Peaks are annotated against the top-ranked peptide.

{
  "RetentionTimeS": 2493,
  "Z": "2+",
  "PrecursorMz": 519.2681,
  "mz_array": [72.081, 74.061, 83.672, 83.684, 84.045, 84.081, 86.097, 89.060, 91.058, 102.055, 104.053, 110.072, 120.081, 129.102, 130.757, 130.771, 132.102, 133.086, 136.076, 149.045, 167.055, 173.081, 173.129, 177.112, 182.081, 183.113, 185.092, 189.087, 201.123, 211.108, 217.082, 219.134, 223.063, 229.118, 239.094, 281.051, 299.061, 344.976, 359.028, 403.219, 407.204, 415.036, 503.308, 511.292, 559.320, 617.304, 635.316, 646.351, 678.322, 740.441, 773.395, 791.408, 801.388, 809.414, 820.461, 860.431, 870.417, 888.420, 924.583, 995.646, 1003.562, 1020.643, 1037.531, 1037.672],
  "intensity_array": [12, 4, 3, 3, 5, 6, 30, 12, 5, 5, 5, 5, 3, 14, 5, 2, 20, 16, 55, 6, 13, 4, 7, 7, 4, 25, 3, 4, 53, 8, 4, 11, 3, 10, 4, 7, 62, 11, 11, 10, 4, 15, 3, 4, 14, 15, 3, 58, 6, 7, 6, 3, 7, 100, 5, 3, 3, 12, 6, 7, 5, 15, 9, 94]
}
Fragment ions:
ion	m/z
y1	132.102
y2	219.134
y4	403.219
y5	559.320
y6	646.351
y7	809.414
b2	229.118
b5	635.316
y7-H2O	791.408
b2-H2O	211.108
b5-H2O	617.304
b7-H2O	801.388
b8-H2O	888.420
a1	102.055
a2	201.123
prec	1037.531
int PS	185.092
int YSR	407.204
Imm-V	72.081
Imm-E-H2O	84.045
Imm-L/I	86.097
Imm-Y	136.076
Putative peptide: EVYSRPSSL
Assignment confidence: 99%
Calculated mass: 1036.5189 Da
Mass error: +2.6 ppm
Explained intensity: 51%
Cleavages seen: 6 of 8
Protein's organism: Homo sapiens
Precursor neutral mass: 1036.522 Da
Order not fixed by the main ion series: E1-V2, P6-S7

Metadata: Origin (species): Homo sapiens. Proteogenomic study of the MHC class I immunopeptidome of primary non-small cell lung cancer tumors, using sample-specific RNA-seq databases to identify MHC I-associated peptides and classify them as mutated or unmutated tumor antigens. All runs are tumor samples from individual patients, some injected twice, with no treatment or control groups. The sample: material: lung tumor tissue; clinical group: non-small cell lung carcinoma; extract: MHC class I immunoprecipitation (W6/32), eluted peptides. Digestion: none; peptides measured without protease treatment. MS used: orbitrap.